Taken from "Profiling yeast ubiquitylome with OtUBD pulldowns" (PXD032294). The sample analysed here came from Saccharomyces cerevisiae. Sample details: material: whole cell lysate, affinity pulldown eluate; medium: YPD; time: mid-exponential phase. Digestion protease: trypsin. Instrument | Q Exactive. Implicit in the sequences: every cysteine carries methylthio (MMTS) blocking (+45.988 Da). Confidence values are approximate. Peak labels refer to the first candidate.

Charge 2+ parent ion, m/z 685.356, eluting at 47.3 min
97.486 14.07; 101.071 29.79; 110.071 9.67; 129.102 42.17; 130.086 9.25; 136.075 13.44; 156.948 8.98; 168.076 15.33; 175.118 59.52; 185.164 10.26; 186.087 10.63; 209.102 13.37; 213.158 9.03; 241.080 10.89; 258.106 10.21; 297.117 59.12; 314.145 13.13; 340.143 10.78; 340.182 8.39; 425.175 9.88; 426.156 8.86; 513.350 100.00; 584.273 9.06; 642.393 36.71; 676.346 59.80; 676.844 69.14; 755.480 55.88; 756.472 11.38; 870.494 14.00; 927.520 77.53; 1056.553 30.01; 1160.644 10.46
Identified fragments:
175.118 y(1)
513.350 y(4)
642.393 y(5)
755.480 y(6)
870.494 y(7)
927.520 y(8)
1056.553 y(9)
186.087 b(2)
314.145 b(3)
168.076 b(2)-H2O
297.117 b(3)-NH3
425.175 b(4)-H2O
426.156 b(4)-NH3
101.071 a(1)
676.346 p-H2O++
676.844 p-NH3++
258.106 QE internal
Ranked matches: {"QGQEGDIEPLKR": 0.99}
Modifications: none; Explained intensity: 78%; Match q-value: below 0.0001; Source protein: Ubiquitin carboxyl-terminal hydrolase 2 (UBP2, Q01476); Species: Saccharomyces cerevisiae; Observed mass: 1368.697 Da; Residues whose order the peaks leave open: Q1-G2, P9-K11